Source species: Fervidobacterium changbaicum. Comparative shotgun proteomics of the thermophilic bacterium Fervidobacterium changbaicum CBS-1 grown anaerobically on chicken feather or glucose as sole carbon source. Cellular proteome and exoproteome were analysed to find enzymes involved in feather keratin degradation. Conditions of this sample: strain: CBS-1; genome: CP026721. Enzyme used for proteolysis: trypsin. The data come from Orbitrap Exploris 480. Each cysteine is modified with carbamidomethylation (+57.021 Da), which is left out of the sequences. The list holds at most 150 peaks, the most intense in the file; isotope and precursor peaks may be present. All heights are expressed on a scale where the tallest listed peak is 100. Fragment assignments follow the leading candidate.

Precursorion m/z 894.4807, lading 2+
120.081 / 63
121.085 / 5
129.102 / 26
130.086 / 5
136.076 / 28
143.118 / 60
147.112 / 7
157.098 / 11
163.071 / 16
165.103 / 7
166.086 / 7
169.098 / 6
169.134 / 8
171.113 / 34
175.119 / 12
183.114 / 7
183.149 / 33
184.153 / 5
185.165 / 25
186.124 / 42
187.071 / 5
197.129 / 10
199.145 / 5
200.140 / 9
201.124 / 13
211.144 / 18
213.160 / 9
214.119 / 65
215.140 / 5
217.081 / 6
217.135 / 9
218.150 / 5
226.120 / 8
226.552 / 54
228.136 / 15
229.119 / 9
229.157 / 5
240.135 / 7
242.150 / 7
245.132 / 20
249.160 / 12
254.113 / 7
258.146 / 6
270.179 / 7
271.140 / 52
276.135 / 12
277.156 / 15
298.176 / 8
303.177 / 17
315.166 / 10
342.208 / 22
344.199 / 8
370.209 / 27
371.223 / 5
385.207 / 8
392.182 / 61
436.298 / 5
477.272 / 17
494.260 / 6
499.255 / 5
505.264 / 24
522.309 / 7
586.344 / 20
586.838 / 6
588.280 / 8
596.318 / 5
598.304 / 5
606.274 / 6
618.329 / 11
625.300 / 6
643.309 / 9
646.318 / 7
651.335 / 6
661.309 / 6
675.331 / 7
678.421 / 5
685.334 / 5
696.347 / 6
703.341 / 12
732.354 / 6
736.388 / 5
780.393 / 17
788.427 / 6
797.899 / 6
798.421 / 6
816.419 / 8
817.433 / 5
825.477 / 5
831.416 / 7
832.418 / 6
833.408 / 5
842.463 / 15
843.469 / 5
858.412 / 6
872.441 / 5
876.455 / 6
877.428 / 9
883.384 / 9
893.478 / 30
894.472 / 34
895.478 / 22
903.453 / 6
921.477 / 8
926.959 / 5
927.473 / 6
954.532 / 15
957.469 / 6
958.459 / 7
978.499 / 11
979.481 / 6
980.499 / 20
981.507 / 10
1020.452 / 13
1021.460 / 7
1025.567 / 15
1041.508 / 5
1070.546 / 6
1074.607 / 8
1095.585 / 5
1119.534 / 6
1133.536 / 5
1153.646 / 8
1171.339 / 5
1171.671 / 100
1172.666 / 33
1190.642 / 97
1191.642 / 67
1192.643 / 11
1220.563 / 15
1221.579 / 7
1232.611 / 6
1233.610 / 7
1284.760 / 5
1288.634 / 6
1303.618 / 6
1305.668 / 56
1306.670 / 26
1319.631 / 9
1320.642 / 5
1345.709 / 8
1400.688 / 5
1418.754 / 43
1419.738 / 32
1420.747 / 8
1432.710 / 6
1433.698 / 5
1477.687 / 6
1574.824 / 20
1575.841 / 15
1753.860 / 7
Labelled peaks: 175.119 (y_1 +R), 522.309 (y_4 +YIA), 780.393 (y_6 +EE), 980.499 (y_8 +SI), 1190.642 (y_10 +PL), 1305.668 (y_11 +D), 1418.754 (y_12 +I), 214.119 (b_2 +NV), 271.140 (b_3 +G), 370.209 (b_4 +V), 876.455 (y_7-NH3), 1288.634 (y_11-NH3), 254.113 (b_3-NH3), 186.124 (a_2), 270.179 (GVI internal), 298.176 (PLS internal), 385.207 (GVID internal), 136.076 (imm. Y), 981.507 (y_8 M+1), 1191.642 (y_10 M+1), 1192.643 (y_10 M+2), 1306.670 (y_11 M+1)
Peptide: NVGVIDPLSIEEYIAR
Reliability: 99%
Precursor mass error: +0.2 ppm
Intensity explained: 28%
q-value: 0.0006
Source protein: NADH-quinone oxidoreductase subunit NuoF (CBS1_03035, A0ABX5QRD5)
Species: Fervidobacterium changbaicum
Likely also present: VINDAFGIVTGYLVTVHSYTNDQR, 3+, precursor 894.79. Ions: 213.160 (b_2), 303.177 (y_2), 1020.452 (y_8), 1220.563 (y_10), 1319.631 (y_11), 1432.710 (y_12), 1753.860 (y_15)